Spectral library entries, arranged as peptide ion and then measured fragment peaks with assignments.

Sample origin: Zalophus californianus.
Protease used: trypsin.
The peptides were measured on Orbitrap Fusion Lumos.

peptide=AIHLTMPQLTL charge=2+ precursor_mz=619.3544
    Masse 115.086, Int. 246
    Masse 120.080, Int. 695
    Masse 129.102, Int. 305
    Masse 132.101, Int. 150 y1
    Masse 136.075, Int. 393
    Masse 147.112, Int. 204
    Masse 157.133, Int. 109 a2
    Masse 159.091, Int. 115
    Masse 171.112, Int. 114
    Masse 175.118, Int. 348
    Masse 177.102, Int. 190
    Masse 185.164, Int. 202
    Masse 187.143, Int. 488
    Masse 197.128, Int. 155
    Masse 199.180, Int. 126
    Masse 200.139, Int. 329
    Masse 201.123, Int. 171
    Masse 205.097, Int. 133
    Masse 213.159, Int. 154
    Masse 215.138, Int. 477 y2-18
    Masse 226.118, Int. 552 internal PQ
    Masse 228.134, Int. 122
    Masse 230.077, Int. 317
    Masse 233.149, Int. 798 y2
    Masse 243.133, Int. 127
    Masse 251.149, Int. 223 internal IH
    Masse 258.144, Int. 126
    Masse 261.159, Int. 189
    Masse 276.155, Int. 141
    Masse 279.134, Int. 590
    Masse 312.178, Int. 152
    Masse 320.123, Int. 109
    Masse 322.187, Int. 611 b3
    Masse 326.172, Int. 112
    Masse 334.185, Int. 116 b6^2+
    Masse 339.202, Int. 162 internal PQL
    Masse 343.161, Int. 166
    Masse 382.710, Int. 115 b7^2+
    Masse 391.223, Int. 187
    Masse 435.271, Int. 337 b4
    Masse 473.214, Int. 113
    Masse 503.278, Int. 138 b9^2+
    Masse 504.284, Int. 172
    Masse 518.306, Int. 428 b5-18
    Masse 536.318, Int. 590 b5
    Masse 601.300, Int. 166
    Masse 602.284, Int. 229
    Masse 639.368, Int. 317 a6
    Masse 649.349, Int. 971 b6-18
    Masse 667.358, Int. 999 b6
    Masse 730.333, Int. 131
    Masse 764.406, Int. 127 b7
    Masse 765.392, Int. 136
    Masse 781.433, Int. 154
    Masse 829.367, Int. 207
    Masse 831.378, Int. 156
    Masse 892.470, Int. 812 b8
    Masse 927.475, Int. 234
    Masse 976.538, Int. 123
    Masse 1005.549, Int. 176 b9
    Masse 1008.536, Int. 113
    Masse 1009.536, Int. 203
    Masse 1012.484, Int. 107
    Masse 1026.542, Int. 199
Conf.: 99%

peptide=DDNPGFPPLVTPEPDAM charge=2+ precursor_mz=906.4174
    Masse 147.113, Int. 65
    Masse 150.058, Int. 58 y1
    Masse 155.081, Int. 98
    Masse 167.082, Int. 53
    Masse 171.113, Int. 51
    Masse 172.108, Int. 93
    Masse 175.119, Int. 87
    Masse 183.150, Int. 56
    Masse 185.092, Int. 61
    Masse 199.108, Int. 71
    Masse 201.124, Int. 48
    Masse 211.145, Int. 73
    Masse 212.103, Int. 95
    Masse 213.087, Int. 220
    Masse 221.095, Int. 45 y2
    Masse 227.103, Int. 112
    Masse 231.061, Int. 44 b2
    Masse 233.166, Int. 66
    Masse 244.166, Int. 92
    Masse 261.161, Int. 40
    Masse 274.156, Int. 144
    Masse 284.125, Int. 250 internal PDA
    Masse 302.150, Int. 112 internal PGF
    Masse 308.198, Int. 185 internal PPL
    Masse 310.214, Int. 41 internal PLV
    Masse 324.121, Int. 42
    Masse 325.188, Int. 45
    Masse 327.093, Int. 43 b3-18
    Masse 328.152, Int. 48 internal TPE
    Masse 345.105, Int. 129 b3
    Masse 379.271, Int. 124
    Masse 407.267, Int. 365 internal PPLV
    Masse 411.266, Int. 40
    Masse 415.166, Int. 63 y4-18
    Masse 417.178, Int. 348
    Masse 433.177, Int. 690 y4
    Masse 447.154, Int. 58
    Masse 464.144, Int. 59
    Masse 480.320, Int. 52
    Masse 482.155, Int. 150 b5-17
    Masse 486.200, Int. 108
    Masse 490.304, Int. 152
    Masse 499.181, Int. 112 b5
    Masse 508.315, Int. 438 internal PPLVT
    Masse 510.224, Int. 75 internal PEPDA
    Masse 514.198, Int. 76
    Masse 532.204, Int. 127
    Masse 601.230, Int. 101
    Masse 618.264, Int. 68
    Masse 629.224, Int. 279 b6-17
    Masse 646.251, Int. 162 b6
    Masse 659.273, Int. 316 y6
    Masse 706.413, Int. 71
    Masse 716.393, Int. 40
    Masse 731.332, Int. 101
    Masse 734.411, Int. 337
    Masse 760.322, Int. 239 y7
    Masse 802.377, Int. 67
    Masse 946.490, Int. 178
    Masse 987.458, Int. 72
    Masse 1017.528, Int. 80
    Masse 1069.526, Int. 66 y10
    Masse 1148.567, Int. 69 y11-18
    Masse 1166.582, Int. 999 y11
Conf.: 99%

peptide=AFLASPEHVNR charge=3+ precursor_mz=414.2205
    Masse 120.080, Int. 999 F immonium
    Masse 129.102, Int. 293
    Masse 130.086, Int. 95
    Masse 136.075, Int. 519
    Masse 147.113, Int. 144
    Masse 157.097, Int. 85 internal SP-28
    Masse 157.133, Int. 301 internal LA-28
    Masse 158.092, Int. 101 y1-17
    Masse 159.076, Int. 60 internal AS
    Masse 167.081, Int. 70 internal SP-18
    Masse 175.119, Int. 428 y1
    Masse 183.113, Int. 74
    Masse 185.092, Int. 74 internal SP
    Masse 185.128, Int. 211 internal LA
    Masse 191.118, Int. 677 a2
    Masse 199.108, Int. 148 internal PE-28
    Masse 199.180, Int. 91
    Masse 201.123, Int. 58
    Masse 219.113, Int. 190 b2
    Masse 223.155, Int. 180
    Masse 227.102, Int. 144 internal PE
    Masse 232.140, Int. 157
    Masse 233.165, Int. 86
    Masse 239.113, Int. 151
    Masse 244.165, Int. 110
    Masse 251.150, Int. 165
    Masse 262.150, Int. 78
    Masse 263.149, Int. 255 y4^2+
    Masse 289.162, Int. 125 y2
    Masse 312.178, Int. 116
    Masse 343.173, Int. 66
    Masse 348.167, Int. 142 internal EHV-18
    Masse 352.197, Int. 67
    Masse 361.183, Int. 252
    Masse 366.178, Int. 306 internal EHV
    Masse 375.235, Int. 98
    Masse 376.196, Int. 583 y6^2+
    Masse 388.231, Int. 185 y3
    Masse 411.247, Int. 170
    Masse 419.713, Int. 243 y7^2+
    Masse 451.267, Int. 88
    Masse 462.267, Int. 83
    Masse 476.211, Int. 57
    Masse 479.261, Int. 340
    Masse 489.277, Int. 57
    Masse 524.330, Int. 64
    Masse 525.290, Int. 427 y4
    Masse 533.232, Int. 214
    Masse 558.358, Int. 71
    Masse 573.300, Int. 83
    Masse 578.331, Int. 69
    Masse 590.325, Int. 77
    Masse 600.342, Int. 105
    Masse 611.362, Int. 117
    Masse 644.264, Int. 121
    Masse 654.332, Int. 249 y5
    Masse 662.275, Int. 226
    Masse 705.353, Int. 116
    Masse 708.412, Int. 64
    Masse 713.417, Int. 64
    Masse 751.385, Int. 435 y6
    Masse 818.437, Int. 124
    Masse 838.417, Int. 197 y7
    Masse 909.454, Int. 134 y8
Conf.: 99%

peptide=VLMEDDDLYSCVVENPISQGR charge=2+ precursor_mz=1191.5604
    Masse 168.065, Int. 70
    Masse 175.119, Int. 152 y1
    Masse 185.164, Int. 222 a2
    Masse 189.936, Int. 41
    Masse 201.123, Int. 68 internal IS
    Masse 204.087, Int. 63
    Masse 204.132, Int. 46
    Masse 213.160, Int. 213 b2
    Masse 217.137, Int. 51
    Masse 228.137, Int. 49
    Masse 232.141, Int. 108 y2
    Masse 244.092, Int. 74 internal EN
    Masse 244.168, Int. 60
    Masse 261.090, Int. 136 internal ME
    Masse 344.147, Int. 87
    Masse 360.200, Int. 95 y3
    Masse 361.523, Int. 50
    Masse 367.228, Int. 48
    Masse 376.118, Int. 91 internal MED
    Masse 447.229, Int. 265 y4
    Masse 457.120, Int. 67
    Masse 475.129, Int. 112 internal EDDD
    Masse 491.140, Int. 105 internal MEDD
    Masse 536.262, Int. 54
    Masse 574.217, Int. 58
    Masse 606.172, Int. 155
    Masse 646.560, Int. 58
    Masse 657.366, Int. 587 y6
    Masse 719.257, Int. 113
    Masse 754.381, Int. 91 y7-17
    Masse 771.409, Int. 473 y7
    Masse 818.326, Int. 125 b7
    Masse 882.455, Int. 66
    Masse 900.450, Int. 531 y8
    Masse 931.406, Int. 64 b8
    Masse 999.521, Int. 483 y9
    Masse 1098.597, Int. 223 y10
    Masse 1201.596, Int. 315 y11
    Masse 1275.659, Int. 217
    Masse 1276.656, Int. 321
    Masse 1288.628, Int. 999 y12
    Masse 1375.719, Int. 84
    Masse 1434.683, Int. 77
    Masse 1451.309, Int. 38
    Masse 1451.688, Int. 899 y13
    Masse 1476.801, Int. 115
    Masse 1564.772, Int. 287 y14
    Masse 1679.799, Int. 102 y15
    Masse 1794.827, Int. 129 y16
    Masse 1909.882, Int. 81
Conf.: 99%

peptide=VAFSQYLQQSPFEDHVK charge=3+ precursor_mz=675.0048
    Masse 159.114, Int. 94
    Masse 171.114, Int. 309 b2
    Masse 173.129, Int. 75
    Masse 175.120, Int. 79
    Masse 187.145, Int. 137
    Masse 191.119, Int. 76 internal AF-28
    Masse 201.124, Int. 76
    Masse 207.114, Int. 67 internal FS-28
    Masse 215.140, Int. 84
    Masse 216.099, Int. 255 internal SQ
    Masse 219.114, Int. 61 internal AF
    Masse 235.109, Int. 66 internal FS
    Masse 240.099, Int. 61
    Masse 242.151, Int. 90 internal LQ
    Masse 249.161, Int. 97 internal YL-28
    Masse 257.127, Int. 63 internal QQ
    Masse 277.156, Int. 96 internal YL
    Masse 292.132, Int. 63 internal QY
    Masse 318.183, Int. 65 b3
    Masse 345.158, Int. 103 internal FSQ-18
    Masse 363.169, Int. 107 internal FSQ
    Masse 379.163, Int. 182 internal SQY
    Masse 383.243, Int. 246 y3
    Masse 405.216, Int. 149 b4
    Masse 428.256, Int. 61
    Masse 436.222, Int. 258 y7^2+
    Masse 446.267, Int. 119
    Masse 492.250, Int. 63 internal SQYL
    Masse 498.266, Int. 157 y4
    Masse 526.233, Int. 110 internal FSQY
    Masse 533.277, Int. 108 b5
    Masse 597.271, Int. 67
    Masse 598.269, Int. 78
    Masse 599.283, Int. 85 y10-17^2+
    Masse 626.262, Int. 195 internal PFEDH
    Masse 627.310, Int. 139 y5
    Masse 639.318, Int. 74
    Masse 679.318, Int. 58 b6-17
    Masse 696.337, Int. 146 b6
    Masse 713.300, Int. 61
    Masse 725.330, Int. 197 internal PFEDHV
    Masse 774.382, Int. 213 y6
    Masse 792.400, Int. 60 b7-17
    Masse 809.419, Int. 69 b7
    Masse 812.363, Int. 105
    Masse 822.405, Int. 103
    Masse 827.462, Int. 67
    Masse 853.419, Int. 136 y14^2+
    Masse 871.434, Int. 999 y7
    Masse 921.473, Int. 101
    Masse 940.442, Int. 105 y8-18
    Masse 958.467, Int. 622 y8
    Masse 1051.485, Int. 88
    Masse 1064.530, Int. 70
    Masse 1068.514, Int. 100 y9-18
    Masse 1069.500, Int. 299 y9-17
    Masse 1086.525, Int. 188 y9
    Masse 1135.603, Int. 106
    Masse 1179.546, Int. 85
    Masse 1196.579, Int. 69 y10-18
    Masse 1197.559, Int. 269 y10-17
    Masse 1214.588, Int. 173 y10
    Masse 1327.667, Int. 206 y11
    Masse 1490.725, Int. 92 y12
Conf.: 99%